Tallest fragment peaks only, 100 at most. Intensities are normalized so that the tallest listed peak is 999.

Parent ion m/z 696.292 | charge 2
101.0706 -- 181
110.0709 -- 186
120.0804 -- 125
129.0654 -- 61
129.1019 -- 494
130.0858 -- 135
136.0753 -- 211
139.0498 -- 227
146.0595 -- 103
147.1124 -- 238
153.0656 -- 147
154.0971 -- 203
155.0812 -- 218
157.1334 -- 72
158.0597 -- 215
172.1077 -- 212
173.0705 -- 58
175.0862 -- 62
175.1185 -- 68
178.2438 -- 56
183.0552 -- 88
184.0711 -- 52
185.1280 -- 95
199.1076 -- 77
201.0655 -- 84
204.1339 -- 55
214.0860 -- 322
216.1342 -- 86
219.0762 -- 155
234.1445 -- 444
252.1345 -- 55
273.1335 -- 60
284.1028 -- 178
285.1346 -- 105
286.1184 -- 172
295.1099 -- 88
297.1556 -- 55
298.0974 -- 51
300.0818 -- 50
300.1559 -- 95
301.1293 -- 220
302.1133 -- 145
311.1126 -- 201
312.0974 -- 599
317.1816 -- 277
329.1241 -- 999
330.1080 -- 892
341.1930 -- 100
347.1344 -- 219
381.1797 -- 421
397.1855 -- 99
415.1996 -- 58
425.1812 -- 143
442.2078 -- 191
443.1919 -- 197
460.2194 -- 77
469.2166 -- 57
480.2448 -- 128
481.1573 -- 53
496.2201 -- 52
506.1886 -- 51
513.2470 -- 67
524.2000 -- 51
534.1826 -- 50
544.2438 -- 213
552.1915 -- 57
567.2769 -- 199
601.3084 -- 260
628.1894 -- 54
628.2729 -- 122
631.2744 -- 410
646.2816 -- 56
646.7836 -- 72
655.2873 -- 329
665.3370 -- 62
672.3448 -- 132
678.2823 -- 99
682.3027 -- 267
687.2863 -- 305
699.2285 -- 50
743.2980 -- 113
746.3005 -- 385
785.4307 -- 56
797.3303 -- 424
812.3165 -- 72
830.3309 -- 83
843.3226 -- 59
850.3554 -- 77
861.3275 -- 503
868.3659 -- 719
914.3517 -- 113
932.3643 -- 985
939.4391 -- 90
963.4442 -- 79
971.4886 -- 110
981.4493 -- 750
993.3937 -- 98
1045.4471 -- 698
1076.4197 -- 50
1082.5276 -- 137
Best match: QW[Dioxidation]IADDSYM[Oxidation]SK, probability 0.90
Mods: dioxidation on W2 and oxidation on M9
Matched intensity: 63%
Order not fixed by the main ion series: Q1-W2
Peak identities: 147.1124 (y1 +K), 234.1445 (y2 +S), 381.1797 (y3 +M[Oxidation]), 544.2438 (y4 +Y), 631.2744 (y5 +S), 746.3005 (y6 +D), 861.3275 (y7 +D), 932.3643 (y8 +A), 1045.4471 (y9 +I), 347.1344 (b2 +QW[Dioxidation]), 460.2194 (b3 +I), 646.2816 (b5 +AD), 129.1019 (y1-18), 130.0858 (y1-17), 216.1342 (y2-18), 317.1816 (y3-64), 480.2448 (y4-64), 567.2769 (y5-64), 682.3027 (y6-64), 797.3303 (y7-64), 843.3226 (y7-18), 868.3659 (y8-64), 914.3517 (y8-18), 981.4493 (y9-64), 329.1241 (b2-18), 330.1080 (b2-17), 442.2078 (b3-18), 443.1919 (b3-17), 513.2470 (b4-18), 628.2729 (b5-18), 743.2980 (b6-18), 830.3309 (b7-18), 993.3937 (b8-18), 101.0706 (a1), 687.2863 (precursor-18^2), 157.1334 (internal IA-28), 185.1280 (internal IA), 300.1559 (internal IAD), 481.1573 (internal DDSY), 136.0753 (immonium Y)

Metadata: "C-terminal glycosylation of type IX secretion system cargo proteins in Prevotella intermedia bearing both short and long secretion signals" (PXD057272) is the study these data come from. The sample originates from Prevotella intermedia ATCC 25611 = DSM 20706. Recorded for this sample: strain: ATCC 25611; medium: brain-heart infusion and tryptic soy broth with hemin, vitamin K and cysteine; time: 24 h growth. Enzyme used for proteolysis: trypsin. Instrument of acquisition: Orbitrap Fusion Lumos.